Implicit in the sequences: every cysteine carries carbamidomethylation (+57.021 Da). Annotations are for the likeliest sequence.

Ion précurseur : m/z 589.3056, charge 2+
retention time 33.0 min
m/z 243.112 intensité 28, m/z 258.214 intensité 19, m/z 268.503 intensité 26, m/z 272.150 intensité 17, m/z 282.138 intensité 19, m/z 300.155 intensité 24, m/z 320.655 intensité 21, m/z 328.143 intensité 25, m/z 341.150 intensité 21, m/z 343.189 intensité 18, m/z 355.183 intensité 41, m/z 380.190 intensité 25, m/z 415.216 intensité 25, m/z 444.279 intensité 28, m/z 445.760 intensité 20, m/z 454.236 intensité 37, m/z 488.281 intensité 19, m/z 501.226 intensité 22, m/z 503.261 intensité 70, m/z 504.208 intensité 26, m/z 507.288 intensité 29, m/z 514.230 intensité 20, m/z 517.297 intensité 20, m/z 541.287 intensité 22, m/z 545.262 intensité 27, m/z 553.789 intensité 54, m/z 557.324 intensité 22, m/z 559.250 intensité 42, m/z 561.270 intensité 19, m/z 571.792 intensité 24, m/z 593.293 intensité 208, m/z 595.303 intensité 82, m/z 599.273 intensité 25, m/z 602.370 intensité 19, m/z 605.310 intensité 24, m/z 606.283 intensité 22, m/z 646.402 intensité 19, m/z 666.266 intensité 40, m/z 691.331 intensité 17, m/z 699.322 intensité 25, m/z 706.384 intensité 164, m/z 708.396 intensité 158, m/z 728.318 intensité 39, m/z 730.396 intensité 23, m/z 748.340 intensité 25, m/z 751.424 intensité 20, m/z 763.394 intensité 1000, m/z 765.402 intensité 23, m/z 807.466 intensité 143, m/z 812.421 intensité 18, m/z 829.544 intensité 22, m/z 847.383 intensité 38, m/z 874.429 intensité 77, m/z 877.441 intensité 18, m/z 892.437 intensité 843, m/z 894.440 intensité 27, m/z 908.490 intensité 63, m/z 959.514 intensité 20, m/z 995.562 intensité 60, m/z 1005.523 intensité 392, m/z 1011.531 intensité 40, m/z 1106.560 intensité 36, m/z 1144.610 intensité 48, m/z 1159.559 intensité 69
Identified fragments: 300.155 int. LEG; 415.216 b4; 503.261 y9^2; 553.789 y10^2; 593.293 y5; 706.384 y6; 763.394 y7; 874.429 y8-18; 892.437 y8; 1005.523 y9; 1106.560 y10
Proposed sequence: ATLEGLSDMLK
Match probability: 99%
Elemental formula: C50H88N12O18S
Error: -8.0 ppm
Share of listed intensity explained: 62%
Protein's organism: Periconia digitata
Residues the ladder does not order: S7-K11

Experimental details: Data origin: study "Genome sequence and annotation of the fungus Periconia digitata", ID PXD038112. Sample origin: Periconia digitata. Sample details: strain: Y3 (CNCM I-4278); material: mycelium. enzyme=trypsin. The experiment used timsTOF Pro as its mass spectrometer.